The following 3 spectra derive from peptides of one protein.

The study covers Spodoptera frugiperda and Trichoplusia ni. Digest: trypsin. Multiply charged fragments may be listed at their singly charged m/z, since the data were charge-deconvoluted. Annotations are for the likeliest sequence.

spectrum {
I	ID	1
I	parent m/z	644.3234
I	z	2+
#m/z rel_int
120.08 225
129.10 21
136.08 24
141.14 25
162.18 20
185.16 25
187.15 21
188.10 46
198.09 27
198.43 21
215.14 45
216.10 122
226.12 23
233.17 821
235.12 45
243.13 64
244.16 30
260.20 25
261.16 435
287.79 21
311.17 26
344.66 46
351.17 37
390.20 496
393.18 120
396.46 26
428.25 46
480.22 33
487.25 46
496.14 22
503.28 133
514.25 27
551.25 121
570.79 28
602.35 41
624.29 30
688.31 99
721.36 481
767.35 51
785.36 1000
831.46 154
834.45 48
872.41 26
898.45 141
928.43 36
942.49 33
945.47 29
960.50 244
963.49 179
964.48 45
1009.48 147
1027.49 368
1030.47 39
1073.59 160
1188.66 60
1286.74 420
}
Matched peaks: {"y3": 351.17, "y4": 480.22, "y5": 551.25, "y6": 688.31, "y6 2+": 344.66, "y7": 785.36, "y7 2+": 393.18, "y8": 898.45, "y9": 1027.49, "y9 2+": 514.25, "y10 2+": 570.79, "b2": 261.16, "b3": 390.20, "b4": 503.28, "y1-H2O": 129.10, "y5-CH4SO": 487.25, "y7-CH4SO": 721.36, "y7-H2O": 767.35, "y8-CH4SO": 834.45, "y9-CH4SO": 963.49, "y9-H2O": 1009.48, "a2": 233.17, "internal-PH": 235.12, "imm F": 120.08}
Candidate peptides:
  FIELPHAEM(ox)GK [99%]

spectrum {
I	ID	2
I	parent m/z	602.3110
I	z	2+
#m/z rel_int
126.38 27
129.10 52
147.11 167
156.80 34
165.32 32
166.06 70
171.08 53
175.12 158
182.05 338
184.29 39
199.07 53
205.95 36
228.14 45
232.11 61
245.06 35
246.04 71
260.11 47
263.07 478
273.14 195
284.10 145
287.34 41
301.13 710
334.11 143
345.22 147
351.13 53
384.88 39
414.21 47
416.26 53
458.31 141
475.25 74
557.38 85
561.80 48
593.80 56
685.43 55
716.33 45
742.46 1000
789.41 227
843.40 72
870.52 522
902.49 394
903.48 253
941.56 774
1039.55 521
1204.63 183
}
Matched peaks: {"y1": 175.12, "y3": 345.22, "y4": 458.31, "y5": 557.38, "y6": 685.43, "y7": 742.46, "y8": 870.52, "y9": 941.56, "b2": 263.07, "b3": 334.11, "b2-CH4SO": 199.07, "b2-H2O": 245.06, "precursor-NH3 2+": 593.80, "internal-QV": 228.14}
Candidate peptides:
  DM(ox)AQGQVLAVR [99%]

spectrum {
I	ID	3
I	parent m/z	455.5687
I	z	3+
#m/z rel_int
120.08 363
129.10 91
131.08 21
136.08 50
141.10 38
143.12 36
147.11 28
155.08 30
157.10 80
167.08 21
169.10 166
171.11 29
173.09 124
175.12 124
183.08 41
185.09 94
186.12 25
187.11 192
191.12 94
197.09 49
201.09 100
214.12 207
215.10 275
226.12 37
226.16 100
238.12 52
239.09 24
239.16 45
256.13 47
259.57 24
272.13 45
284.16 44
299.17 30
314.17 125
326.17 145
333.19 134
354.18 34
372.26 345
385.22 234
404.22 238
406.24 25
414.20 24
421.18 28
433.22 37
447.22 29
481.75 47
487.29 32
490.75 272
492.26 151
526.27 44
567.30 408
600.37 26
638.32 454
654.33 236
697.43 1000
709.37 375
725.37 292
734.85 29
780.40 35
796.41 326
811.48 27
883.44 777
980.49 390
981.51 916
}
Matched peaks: {"y1": 175.12, "y3": 333.19, "y5": 567.30, "y5 2+": 284.16, "y6": 654.33, "y7": 725.37, "y8": 796.41, "y9": 883.44, "y10": 980.49, "y10 2+": 490.75, "y11 2+": 526.27, "b2": 215.10, "b3": 314.17, "y7-H2O 2+": 354.18, "y9-H2O 2+": 433.22, "y10-H2O 2+": 481.75, "b2-H2O": 197.09, "a2": 187.11, "internal-APS-H2O": 238.12, "internal-APS": 256.13}
Candidate peptides:
  VDVAPSAASPHSAR [99%]

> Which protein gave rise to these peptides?
Bifunctional glutamate/proline--tRNA ligase (LOC113498448, A0A7E5W0U1, Trichoplusia ni).